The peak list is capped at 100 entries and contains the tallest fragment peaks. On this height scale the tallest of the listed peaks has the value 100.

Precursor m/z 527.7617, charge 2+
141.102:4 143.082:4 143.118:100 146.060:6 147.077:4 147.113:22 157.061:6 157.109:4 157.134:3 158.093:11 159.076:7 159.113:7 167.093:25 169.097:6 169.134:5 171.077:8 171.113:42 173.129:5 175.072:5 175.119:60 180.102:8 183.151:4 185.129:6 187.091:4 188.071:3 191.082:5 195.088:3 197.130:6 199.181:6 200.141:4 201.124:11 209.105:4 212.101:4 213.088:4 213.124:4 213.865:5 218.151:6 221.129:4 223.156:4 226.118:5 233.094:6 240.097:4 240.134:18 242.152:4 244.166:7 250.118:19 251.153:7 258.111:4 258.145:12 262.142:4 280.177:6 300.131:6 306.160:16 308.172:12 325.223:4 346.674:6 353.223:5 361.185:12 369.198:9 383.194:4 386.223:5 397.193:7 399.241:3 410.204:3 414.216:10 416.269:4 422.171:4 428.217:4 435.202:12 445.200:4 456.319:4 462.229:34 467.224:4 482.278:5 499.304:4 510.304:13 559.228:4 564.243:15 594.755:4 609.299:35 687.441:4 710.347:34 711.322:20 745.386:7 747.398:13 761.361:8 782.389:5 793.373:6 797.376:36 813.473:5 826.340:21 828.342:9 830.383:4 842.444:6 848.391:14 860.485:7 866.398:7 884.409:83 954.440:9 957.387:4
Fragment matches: 143.118 a2 | 147.077 int SS-CO | 157.061 int SS-H2O | 157.109 y1-H2O | 158.093 y1-NH3 | 159.076 int TG | 171.113 b2 | 173.129 int LS-CO | 175.072 int SS | 175.119 y1 | 201.124 int LS | 240.134 b3-H2O | 258.145 b3 | 346.674 y6-H2O++ | 361.185 y3 | 428.217 b5-H2O | 445.200 y4-NH3 | 462.229 y4 | 609.299 y5 | 710.347 y6 | 797.376 y7 | 866.398 y8-H2O | 884.409 y8
Likeliest peptide: GLSSTFTGER
Estimated confidence: 0.99
Explained intensity: 50%
Bond coverage: 7 of 9
Order not fixed by the main ion series: G1-L2, G8-E9

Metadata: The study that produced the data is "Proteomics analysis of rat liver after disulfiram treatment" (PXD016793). Sample origin: Rattus norvegicus. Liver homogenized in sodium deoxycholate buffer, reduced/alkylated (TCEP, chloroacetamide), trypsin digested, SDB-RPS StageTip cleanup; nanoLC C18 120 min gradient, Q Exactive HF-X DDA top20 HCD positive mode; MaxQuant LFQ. Digestion protease: trypsin. Fragmented using HCD.